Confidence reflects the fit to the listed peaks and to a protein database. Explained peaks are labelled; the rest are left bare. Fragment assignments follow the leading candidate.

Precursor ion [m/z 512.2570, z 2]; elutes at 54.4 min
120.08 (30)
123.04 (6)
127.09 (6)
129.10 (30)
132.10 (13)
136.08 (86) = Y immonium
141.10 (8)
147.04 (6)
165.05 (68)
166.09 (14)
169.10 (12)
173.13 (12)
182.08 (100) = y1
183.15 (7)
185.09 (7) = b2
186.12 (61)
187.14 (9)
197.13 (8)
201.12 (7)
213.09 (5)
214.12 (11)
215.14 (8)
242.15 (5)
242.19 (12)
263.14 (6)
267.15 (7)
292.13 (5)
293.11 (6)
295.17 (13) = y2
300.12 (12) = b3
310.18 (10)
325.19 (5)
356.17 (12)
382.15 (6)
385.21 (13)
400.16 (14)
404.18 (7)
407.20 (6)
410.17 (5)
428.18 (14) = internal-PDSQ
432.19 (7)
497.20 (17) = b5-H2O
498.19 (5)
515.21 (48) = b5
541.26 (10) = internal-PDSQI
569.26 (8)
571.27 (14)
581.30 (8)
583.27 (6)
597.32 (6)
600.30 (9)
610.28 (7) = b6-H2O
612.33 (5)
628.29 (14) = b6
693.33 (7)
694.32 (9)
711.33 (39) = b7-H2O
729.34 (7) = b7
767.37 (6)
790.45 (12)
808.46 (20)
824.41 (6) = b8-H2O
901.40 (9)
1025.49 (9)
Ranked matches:
1. SPDSQITLY: near certain, 98%
Mods: none; Elemental formula: C45H70N10O17; Theoretical neutral mass: 1022.4920 Da; Precursor mass error: +7.2 ppm; Explained intensity: 39%; Bond coverage: 6 of 8; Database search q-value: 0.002; Source protein: Bridge-like lipid transfer protein family member 1 (BLTP1, Q2LD37); Residues: 730-738; Neutral mass: 1022.499 Da; Order not shown by the fragments: S1-P2, S4-Q5

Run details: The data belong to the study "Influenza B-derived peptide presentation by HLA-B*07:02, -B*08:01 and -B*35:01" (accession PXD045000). The sample material stems from Homo sapiens. Sample conditions: strain: C1R.B*35:01; material: B-lymphoblastoid cells; genotype: transfected with HLA-B*35:01; treatment: uninfected; extract: HLA class I peptides immunopurified with W6/32 antibody; fraction: pool 7. Take into account that no protease digestion was applied to these peptides. The spectra were recorded on Q Exactive.